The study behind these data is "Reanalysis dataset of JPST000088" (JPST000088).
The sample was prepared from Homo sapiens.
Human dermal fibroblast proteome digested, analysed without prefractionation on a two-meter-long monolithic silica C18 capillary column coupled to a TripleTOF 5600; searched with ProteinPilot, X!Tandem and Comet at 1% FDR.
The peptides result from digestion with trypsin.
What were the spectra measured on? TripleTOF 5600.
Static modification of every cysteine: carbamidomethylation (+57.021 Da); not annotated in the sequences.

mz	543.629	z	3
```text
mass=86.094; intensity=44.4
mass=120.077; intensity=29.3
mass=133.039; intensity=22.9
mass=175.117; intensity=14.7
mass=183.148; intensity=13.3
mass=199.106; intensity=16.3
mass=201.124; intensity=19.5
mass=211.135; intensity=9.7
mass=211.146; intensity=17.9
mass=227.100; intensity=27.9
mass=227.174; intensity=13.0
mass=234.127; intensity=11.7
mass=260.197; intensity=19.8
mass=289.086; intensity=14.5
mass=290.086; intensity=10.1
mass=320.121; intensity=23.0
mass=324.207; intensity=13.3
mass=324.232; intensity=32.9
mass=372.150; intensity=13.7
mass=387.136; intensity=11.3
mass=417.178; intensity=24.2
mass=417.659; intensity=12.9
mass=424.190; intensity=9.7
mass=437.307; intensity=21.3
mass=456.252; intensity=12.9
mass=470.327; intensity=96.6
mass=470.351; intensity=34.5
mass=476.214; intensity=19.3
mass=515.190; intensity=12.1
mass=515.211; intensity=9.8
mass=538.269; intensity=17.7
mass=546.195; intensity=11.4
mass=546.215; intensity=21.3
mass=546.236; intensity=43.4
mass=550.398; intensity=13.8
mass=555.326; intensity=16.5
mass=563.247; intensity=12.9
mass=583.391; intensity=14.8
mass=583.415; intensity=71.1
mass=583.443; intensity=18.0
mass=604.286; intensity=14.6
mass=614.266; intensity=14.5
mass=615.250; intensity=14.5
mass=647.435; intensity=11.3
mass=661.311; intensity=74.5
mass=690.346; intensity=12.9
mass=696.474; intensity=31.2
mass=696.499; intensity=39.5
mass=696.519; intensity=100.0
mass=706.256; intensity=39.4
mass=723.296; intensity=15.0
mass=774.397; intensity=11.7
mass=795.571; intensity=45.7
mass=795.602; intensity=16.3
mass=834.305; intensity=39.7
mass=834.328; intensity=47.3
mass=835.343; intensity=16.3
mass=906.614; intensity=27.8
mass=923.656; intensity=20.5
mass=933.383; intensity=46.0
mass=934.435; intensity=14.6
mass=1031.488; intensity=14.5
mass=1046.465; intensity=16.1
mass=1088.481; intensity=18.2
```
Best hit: FGDPECQVILPLLK (prob. 0.99)
Modifications: only the fixed ones; Formula: C75H121N17O21S; Calculated mass: 1627.8644 Da; Source protein: Trifunctional purine biosynthetic protein adenosine-3 (GART, P22102); Taxon: Homo sapiens; Precursor neutral mass: 1627.865 Da
Peak annotations:
* 260.197 = y2+
* 470.327 = y4+
* 583.415 = y5+
* 696.499 = y6+
* 795.571 = y7+
* 320.121 = b3+
* 417.178 = b4+
* 546.215 = b5+
* 706.256 = b6+
* 834.305 = b7+
* 933.383 = b8+
* 1046.465 = b9+
* 906.614 = y8-NH3+
* 515.190 = internal-PECQ
* 86.094 = imm(L/I)